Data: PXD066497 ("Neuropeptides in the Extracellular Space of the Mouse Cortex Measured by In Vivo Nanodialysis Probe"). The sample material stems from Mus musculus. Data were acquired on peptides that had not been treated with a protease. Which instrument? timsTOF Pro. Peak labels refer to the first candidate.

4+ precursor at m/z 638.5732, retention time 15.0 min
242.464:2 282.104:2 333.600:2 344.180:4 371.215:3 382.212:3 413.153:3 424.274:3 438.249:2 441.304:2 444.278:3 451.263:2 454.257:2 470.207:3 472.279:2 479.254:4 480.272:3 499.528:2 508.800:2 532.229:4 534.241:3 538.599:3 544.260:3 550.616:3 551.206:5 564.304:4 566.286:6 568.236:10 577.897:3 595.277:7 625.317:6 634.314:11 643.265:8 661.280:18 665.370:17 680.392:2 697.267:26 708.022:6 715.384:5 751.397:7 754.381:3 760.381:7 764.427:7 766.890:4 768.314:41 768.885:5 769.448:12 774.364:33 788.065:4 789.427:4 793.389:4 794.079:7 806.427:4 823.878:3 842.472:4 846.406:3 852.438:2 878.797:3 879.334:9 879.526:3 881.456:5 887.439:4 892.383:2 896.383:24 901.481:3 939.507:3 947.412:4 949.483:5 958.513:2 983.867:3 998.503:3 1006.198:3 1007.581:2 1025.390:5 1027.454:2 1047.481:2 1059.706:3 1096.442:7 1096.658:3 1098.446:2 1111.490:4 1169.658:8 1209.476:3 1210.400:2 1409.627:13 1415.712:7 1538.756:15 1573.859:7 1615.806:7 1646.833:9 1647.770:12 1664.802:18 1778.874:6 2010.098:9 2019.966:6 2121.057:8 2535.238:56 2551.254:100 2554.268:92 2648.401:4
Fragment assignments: y4 = 568.236, y5 = 697.267, y6 = 768.314, y7 = 896.383, y8 = 1025.390, y9 = 1096.442, y13++ = 768.885, y14 = 1664.802, y18 = 2121.057, y20+++ = 793.389, b4 = 532.229, b5 = 661.280, b6 = 774.364, b7 = 887.439, y4-NH3 = 551.206, y7-NH3 = 879.334, y13-NH3++ = 760.381, y14-H2O = 1646.833, y14-NH3 = 1647.770, b5-H2O = 643.265, b8-NH3 = 998.503, precursor-NH3++++ = 634.314, precursor = 2551.254, int. TEL = 344.180
Possible sequences:
- (ac)-MEKTELIQKAKLAEQAERYDD: 0.99
Modifications: acetylation on the N-terminus; Theoretical neutral mass: 2550.2636 Da; Error: +0.0 ppm; Backbone bonds with an ion: 13 of 20; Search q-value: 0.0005; Stretches of unproven order: E2-K3, K9-L12, R18-D21